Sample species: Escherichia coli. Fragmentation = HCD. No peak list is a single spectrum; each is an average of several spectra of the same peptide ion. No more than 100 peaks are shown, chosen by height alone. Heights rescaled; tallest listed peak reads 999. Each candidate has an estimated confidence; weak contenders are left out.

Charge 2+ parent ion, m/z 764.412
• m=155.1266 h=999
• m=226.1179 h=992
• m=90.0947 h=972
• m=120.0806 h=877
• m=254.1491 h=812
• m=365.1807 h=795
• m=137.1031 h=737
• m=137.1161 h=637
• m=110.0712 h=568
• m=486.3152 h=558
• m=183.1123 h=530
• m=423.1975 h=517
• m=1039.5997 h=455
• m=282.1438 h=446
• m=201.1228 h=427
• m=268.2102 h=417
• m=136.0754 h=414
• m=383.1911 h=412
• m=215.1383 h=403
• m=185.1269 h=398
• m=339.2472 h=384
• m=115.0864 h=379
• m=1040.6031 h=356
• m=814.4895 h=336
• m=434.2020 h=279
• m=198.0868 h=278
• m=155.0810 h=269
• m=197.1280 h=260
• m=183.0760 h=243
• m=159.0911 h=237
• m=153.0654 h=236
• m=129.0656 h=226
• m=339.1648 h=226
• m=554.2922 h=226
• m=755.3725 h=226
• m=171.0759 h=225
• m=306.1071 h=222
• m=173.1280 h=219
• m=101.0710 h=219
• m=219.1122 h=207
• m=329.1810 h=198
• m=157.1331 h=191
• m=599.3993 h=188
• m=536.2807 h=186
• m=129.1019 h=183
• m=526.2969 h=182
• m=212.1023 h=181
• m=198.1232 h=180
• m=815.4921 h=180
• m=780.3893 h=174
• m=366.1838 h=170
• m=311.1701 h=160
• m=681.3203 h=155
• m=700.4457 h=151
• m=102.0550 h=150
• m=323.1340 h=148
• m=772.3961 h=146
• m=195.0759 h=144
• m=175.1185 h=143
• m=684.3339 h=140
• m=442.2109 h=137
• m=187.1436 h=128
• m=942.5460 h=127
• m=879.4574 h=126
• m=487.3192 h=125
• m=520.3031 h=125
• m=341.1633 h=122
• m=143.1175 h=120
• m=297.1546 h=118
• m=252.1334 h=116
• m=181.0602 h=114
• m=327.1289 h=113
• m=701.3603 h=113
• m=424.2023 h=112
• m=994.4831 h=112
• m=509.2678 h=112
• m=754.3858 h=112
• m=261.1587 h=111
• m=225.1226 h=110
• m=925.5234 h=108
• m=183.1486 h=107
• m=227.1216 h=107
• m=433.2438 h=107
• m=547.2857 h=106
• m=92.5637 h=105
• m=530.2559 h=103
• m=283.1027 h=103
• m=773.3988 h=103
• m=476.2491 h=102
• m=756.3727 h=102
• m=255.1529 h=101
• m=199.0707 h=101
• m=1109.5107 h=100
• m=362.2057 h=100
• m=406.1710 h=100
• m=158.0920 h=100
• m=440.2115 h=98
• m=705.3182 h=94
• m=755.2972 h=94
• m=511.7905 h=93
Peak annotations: 772.3961 [y7-NH3], 183.0760 [b2-NH3], 282.1438 [b3-NH3], 383.1911 [b4-NH3], 101.0710 [a1], 120.0806 [immonium F], 773.3988 [y7-NH3 13C]
Sequence: QAVTNPQNTLFAIK(-nh3) 60%